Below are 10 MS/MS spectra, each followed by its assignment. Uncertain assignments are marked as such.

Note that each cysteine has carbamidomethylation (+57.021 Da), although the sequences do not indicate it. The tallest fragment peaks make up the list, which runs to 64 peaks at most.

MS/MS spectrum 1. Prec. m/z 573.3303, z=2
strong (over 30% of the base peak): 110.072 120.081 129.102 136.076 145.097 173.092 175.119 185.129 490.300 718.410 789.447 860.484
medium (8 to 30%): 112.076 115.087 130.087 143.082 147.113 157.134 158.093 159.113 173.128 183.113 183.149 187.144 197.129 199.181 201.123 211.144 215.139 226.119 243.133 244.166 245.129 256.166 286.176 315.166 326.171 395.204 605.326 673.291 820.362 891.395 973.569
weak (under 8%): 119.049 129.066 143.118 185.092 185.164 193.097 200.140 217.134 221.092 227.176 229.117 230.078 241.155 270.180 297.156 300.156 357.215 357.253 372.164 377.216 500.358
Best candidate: TAIAALDITTR (very strong, 99%)
Theoretical neutral mass: 1144.6452 Da
Order taken from the database: T1-A2
Peak assignments:
145.10  a2
158.09  y1-NH3
173.09  b2
175.12  y1
256.17  AIA internal
286.18  b3
300.16  ALD internal
357.22  b4
377.22  y3
490.30  y4
605.33  y5
718.41  y6
789.45  y7
860.48  y8
973.57  y9

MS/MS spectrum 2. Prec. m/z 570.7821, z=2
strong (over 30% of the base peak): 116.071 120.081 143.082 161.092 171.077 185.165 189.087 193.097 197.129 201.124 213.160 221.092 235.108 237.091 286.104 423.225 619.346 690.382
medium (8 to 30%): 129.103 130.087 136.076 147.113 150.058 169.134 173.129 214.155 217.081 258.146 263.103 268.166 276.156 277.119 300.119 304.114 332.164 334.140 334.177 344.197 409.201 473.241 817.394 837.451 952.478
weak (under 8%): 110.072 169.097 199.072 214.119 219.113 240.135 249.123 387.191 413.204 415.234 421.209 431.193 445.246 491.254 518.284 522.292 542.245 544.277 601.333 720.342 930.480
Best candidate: STDFAPVFEK (very strong, 99%)
Theoretical neutral mass: 1139.5499 Da
Order taken from the database: S1-T2
Peak assignments:
120.08  immonium F
129.10  y1-H2O
130.09  y1-NH3
147.11  y1
161.09  a2
169.10  AP internal
169.13  PV-CO internal
171.08  b2-H2O
189.09  b2
197.13  PV internal
199.07  TD-H2O internal
217.08  TD internal
219.11  FA internal
235.11  DF-CO internal
249.12  FE-CO internal
258.15  y2-H2O
263.10  DF internal
268.17  APV internal
276.16  y2
277.12  FE internal
286.10  b3-H2O
304.11  b3
334.14  DFA internal
344.20  PVF internal
415.23  FAPV internal
423.23  y3
431.19  DFAP internal
473.24  PVFE internal
522.29  y4
601.33  y5-H2O
619.35  y5
690.38  y6
837.45  y7
952.48  y8

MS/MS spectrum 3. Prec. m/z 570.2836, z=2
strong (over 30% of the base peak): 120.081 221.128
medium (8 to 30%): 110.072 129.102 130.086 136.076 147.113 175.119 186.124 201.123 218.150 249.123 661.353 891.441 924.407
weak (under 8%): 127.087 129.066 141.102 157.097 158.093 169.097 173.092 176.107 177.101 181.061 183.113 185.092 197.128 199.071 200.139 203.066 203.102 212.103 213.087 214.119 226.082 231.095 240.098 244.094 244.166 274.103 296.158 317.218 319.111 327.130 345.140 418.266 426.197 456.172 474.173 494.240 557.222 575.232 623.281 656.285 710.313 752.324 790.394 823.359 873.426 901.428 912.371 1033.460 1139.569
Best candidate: TFTENETVAK (very strong, 99%)
Theoretical neutral mass: 1138.5506 Da
Order taken from the database: T1-F2, N5-E6
Peak assignments:
120.08  immonium F
129.10  y1-H2O
130.09  y1-NH3
147.11  y1
200.14  y2-H2O
201.12  y2-NH3
203.10  TE-CO internal
213.09  TE-H2O internal
218.15  y2
221.13  a2
226.08  EN-H2O internal
231.10  TE internal
244.09  EN internal
249.12  b2
317.22  y3
327.13  TEN-H2O internal
345.14  TEN internal
418.27  y4
661.35  y6
790.39  y7
873.43  y8-H2O
891.44  y8

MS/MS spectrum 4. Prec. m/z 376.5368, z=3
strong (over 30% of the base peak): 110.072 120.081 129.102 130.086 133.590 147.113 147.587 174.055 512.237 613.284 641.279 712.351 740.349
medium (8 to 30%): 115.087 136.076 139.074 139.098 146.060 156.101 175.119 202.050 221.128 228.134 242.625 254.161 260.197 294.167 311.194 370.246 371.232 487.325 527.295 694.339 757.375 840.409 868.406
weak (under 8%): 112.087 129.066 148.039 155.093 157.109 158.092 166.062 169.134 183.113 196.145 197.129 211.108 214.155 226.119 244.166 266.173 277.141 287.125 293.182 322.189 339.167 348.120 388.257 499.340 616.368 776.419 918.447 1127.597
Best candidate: RHW[+31.9898]EVQIK (strong, 90%)
Theoretical neutral mass: 1126.5883 Da
Order taken from the database: R1-H2
Peak assignments:
110.07  immonium H
112.09  immonium R-NH3
129.10  y1-H2O
130.09  y1-NH3
139.07  b2-NH3++
147.11  y1
147.59  b2++
228.13  VQ internal
244.17  y4++
260.20  y2
266.17  a2
277.14  b2-NH3
294.17  b2
348.12  W[+31.9898]E internal
370.25  y3-H2O
371.23  y3-NH3
388.26  y3
487.33  y4
512.24  b3
613.28  a4
616.37  y5
641.28  b4
712.35  a5
740.35  b5
840.41  a6
868.41  b6
1127.60  precursor

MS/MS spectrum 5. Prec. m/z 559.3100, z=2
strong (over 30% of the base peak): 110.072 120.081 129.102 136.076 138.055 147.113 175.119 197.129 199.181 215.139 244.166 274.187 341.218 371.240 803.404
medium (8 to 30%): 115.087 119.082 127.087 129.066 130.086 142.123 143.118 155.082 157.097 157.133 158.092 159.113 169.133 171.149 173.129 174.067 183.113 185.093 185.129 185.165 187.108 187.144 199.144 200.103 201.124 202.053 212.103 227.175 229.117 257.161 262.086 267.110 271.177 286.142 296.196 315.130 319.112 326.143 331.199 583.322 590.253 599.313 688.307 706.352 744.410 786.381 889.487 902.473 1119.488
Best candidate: ITVPNNFSPK picked at isotope +1 (very strong, 99%)
Theoretical neutral mass: 1115.5975 Da
Order taken from the database: I1-T2, N5-F7
Peak assignments:
120.08  immonium F
129.10  y1-H2O
130.09  y1-NH3
147.11  y1
187.14  a2
197.13  b2-H2O
215.14  b2
244.17  y2
296.20  b3-H2O
326.14  PNN internal
331.20  y3
706.35  y6
786.38  y7-NH3
803.40  y7
902.47  y8

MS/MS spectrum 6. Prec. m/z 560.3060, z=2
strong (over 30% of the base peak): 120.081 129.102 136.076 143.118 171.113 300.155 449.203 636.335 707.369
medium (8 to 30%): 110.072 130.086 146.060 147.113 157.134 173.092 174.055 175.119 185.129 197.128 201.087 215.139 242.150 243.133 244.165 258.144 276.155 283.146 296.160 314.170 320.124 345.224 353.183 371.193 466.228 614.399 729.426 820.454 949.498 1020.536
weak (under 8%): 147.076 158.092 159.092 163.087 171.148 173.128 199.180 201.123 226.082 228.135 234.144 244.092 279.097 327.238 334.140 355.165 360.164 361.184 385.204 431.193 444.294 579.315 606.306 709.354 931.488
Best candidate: VAELAGIW[+3.9949]EK (strong, 90%)
Theoretical neutral mass: 1118.5972 Da
Taxon: Spodoptera frugiperda
Order taken from the database: none
Peak assignments:
129.10  y1-H2O
130.09  y1-NH3
143.12  a2
147.11  y1
157.13  LA-CO internal
159.09  immonium W
171.11  b2
173.09  AE-CO internal
185.13  LA internal
201.09  AE internal
215.14  EL-CO internal
242.15  LAG internal
243.13  EL internal
258.14  y2-H2O
276.16  y2
296.16  AEL-H2O internal
300.16  b3
314.17  AEL internal
320.12  W[+3.9949]E internal
371.19  ELAG internal
449.20  y3-NH3
466.23  y3
579.32  y4
636.34  y5
707.37  y6
820.45  y7
931.49  y8-H2O
949.50  y8
1020.54  y9

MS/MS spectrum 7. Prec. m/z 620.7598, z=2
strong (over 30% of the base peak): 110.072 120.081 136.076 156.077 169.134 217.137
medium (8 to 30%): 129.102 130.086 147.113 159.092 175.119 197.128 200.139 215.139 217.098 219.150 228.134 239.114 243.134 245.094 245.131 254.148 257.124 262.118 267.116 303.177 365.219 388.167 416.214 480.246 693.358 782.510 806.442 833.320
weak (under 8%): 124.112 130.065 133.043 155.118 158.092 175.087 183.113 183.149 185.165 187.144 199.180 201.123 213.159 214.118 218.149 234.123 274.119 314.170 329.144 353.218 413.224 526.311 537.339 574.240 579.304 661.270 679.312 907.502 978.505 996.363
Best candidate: LMYGDSWMTH (very strong, 99%)
Theoretical neutral mass: 1239.5053 Da
Order taken from the database: L1-M2, G4-D5
Peak assignments:
110.07  immonium H
136.08  immonium Y
156.08  y1
159.09  immonium W
217.14  a2
239.11  y2-H2O
245.13  b2
257.12  y2
388.17  y3
574.24  y4
661.27  y5
833.32  y7

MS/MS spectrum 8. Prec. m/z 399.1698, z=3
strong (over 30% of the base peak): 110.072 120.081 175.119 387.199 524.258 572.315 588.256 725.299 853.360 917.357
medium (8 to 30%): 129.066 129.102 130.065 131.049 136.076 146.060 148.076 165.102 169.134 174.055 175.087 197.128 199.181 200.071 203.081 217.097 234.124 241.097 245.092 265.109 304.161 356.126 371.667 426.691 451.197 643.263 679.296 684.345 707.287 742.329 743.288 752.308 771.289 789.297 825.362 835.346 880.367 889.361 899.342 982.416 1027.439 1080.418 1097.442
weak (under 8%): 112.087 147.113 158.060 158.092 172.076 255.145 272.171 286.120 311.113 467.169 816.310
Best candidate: NFQW[+31.9898]HM[+15.9949]ER (strong, 90%)
Theoretical neutral mass: 1194.4876 Da
Order taken from the database: N1-W4
Peak assignments:
110.07  immonium H
112.09  immonium R-NH3
120.08  immonium F
158.09  y1-NH3
175.12  y1
217.10  y3-H2O++
234.12  a2
245.09  b2-NH3
286.12  y4-NH3++
304.16  y2
387.20  y3-CH4SO
451.20  y3
524.26  y4-CH4SO
588.26  y4
742.33  y5-CH4SO
789.30  y5-NH3
917.36  y6-NH3

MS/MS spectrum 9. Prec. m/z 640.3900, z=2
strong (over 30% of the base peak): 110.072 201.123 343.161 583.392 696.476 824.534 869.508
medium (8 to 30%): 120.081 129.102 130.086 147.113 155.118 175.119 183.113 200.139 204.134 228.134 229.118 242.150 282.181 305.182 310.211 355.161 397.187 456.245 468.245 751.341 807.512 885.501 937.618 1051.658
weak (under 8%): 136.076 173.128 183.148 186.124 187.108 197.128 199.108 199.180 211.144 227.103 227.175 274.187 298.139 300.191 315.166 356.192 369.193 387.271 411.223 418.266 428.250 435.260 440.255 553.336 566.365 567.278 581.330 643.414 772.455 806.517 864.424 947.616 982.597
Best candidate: N[+0.9840]LNIQLPVIVR (weak, 50%); or N[+0.9840]LNIQIPVIVR (weak, 50%)
These differ only by I and L, which have the same mass.
Peak assignments for the leading candidate:
175.12  y1
183.15  LP-CO internal
197.13  PV internal
200.14  LN-CO internal
201.12  a2
211.14  LP internal
228.13  LN internal
229.12  b2
242.15  IQ internal
274.19  y2
310.21  LPV internal
315.17  a3
343.16  b3
356.19  NIQ internal
387.27  y3
428.25  a4
456.25  b4
566.37  y5-NH3
567.28  b5-NH3
583.39  y5
696.48  y6
807.51  y7-NH3
824.53  y7
937.62  y8
1051.66  y9

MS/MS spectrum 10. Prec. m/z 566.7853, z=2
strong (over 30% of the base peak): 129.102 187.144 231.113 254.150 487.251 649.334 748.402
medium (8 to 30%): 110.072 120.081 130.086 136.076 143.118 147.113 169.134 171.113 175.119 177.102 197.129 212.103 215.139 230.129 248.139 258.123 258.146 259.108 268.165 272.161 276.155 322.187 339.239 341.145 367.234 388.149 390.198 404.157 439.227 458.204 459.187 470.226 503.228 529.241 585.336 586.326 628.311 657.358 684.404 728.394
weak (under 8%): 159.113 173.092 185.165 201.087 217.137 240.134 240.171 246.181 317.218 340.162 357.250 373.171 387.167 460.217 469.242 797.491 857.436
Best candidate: QFEAAVPNEK (very strong, 99%)
Theoretical neutral mass: 1131.5560 Da
Order taken from the database: Q1-F2, A5-V6
Peak assignments:
120.08  immonium F
129.10  y1-H2O
130.09  y1-NH3
147.11  y1
248.14  a2
258.12  b2-H2O
258.15  y2-H2O
259.11  b2-NH3
268.17  AVP internal
276.16  y2
341.15  PNE internal
373.17  y3-NH3
387.17  b3-H2O
388.15  b3-NH3
390.20  y3
458.20  b4-H2O
459.19  b4-NH3
469.24  y4-H2O
470.23  y4-NH3
487.25  y4
529.24  b5-H2O
628.31  b6-H2O
657.36  y6
728.39  y7
857.44  y8

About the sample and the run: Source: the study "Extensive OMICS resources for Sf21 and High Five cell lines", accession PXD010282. Organisms in this study: Spodoptera frugiperda and Trichoplusia ni. The proteins were cleaved with trypsin. Multiply charged fragments may be listed at their singly charged m/z, since the data were charge-deconvoluted.